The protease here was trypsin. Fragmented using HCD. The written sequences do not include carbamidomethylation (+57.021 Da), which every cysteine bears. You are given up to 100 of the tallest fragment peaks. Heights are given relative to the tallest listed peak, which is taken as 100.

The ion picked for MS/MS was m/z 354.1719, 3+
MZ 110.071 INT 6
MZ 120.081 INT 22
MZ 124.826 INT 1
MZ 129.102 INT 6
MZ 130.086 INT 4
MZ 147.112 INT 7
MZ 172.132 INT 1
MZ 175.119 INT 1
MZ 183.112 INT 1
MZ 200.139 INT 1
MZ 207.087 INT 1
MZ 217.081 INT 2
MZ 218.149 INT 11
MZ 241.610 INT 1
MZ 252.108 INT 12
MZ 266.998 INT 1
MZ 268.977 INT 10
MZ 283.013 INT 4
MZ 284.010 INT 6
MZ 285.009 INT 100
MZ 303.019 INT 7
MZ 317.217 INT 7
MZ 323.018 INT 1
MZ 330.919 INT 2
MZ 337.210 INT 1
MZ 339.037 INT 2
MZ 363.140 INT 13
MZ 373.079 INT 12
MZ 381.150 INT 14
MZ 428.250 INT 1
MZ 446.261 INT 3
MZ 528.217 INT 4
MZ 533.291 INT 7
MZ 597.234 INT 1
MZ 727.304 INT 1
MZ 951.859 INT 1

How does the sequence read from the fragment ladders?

The precursor at m/z 354.1719, charge 3+, has a neutral mass of 1059.494 Da.

The y ladder begins at 19.018 (water plus a proton) and is read from the C-terminus:
y1 147.112: +128.094 = K
y2 218.149: +71.037 = A
y3 317.217: +99.068 = V
y4 446.261: +129.044 = E
y5 533.291: +87.030 = S
From the last y ion to the intact peptide (MH+): 527.21 = a stretch that the mass alone does not identify

b series (read from the N-terminus; start 1.007, a proton):
b2 252.108: +251.101 = maybe H + N; order not shown
b3 381.150: +129.042 = E
b4 528.217: +147.067 = F

Partial sequence: [251.101 Da]EFSEVAK.

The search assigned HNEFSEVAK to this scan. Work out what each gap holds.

- HN: calculated 251.102, observed 251.101
Peptide mass: 1059.499 Da (calculated).

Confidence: 0.99
Marked peaks:
imm(H): 110.071
imm(F): 120.081
y1-H2O: 129.102
y1-NH3: 130.086
y1: 147.112
y2-H2O: 200.139
int SE: 217.081
y2: 218.149
b2: 252.108
y3: 317.217
b3-H2O: 363.140
b3: 381.150
y4-H2O: 428.250
y4: 446.261
b4: 528.217
y5: 533.291
b5-H2O: 597.234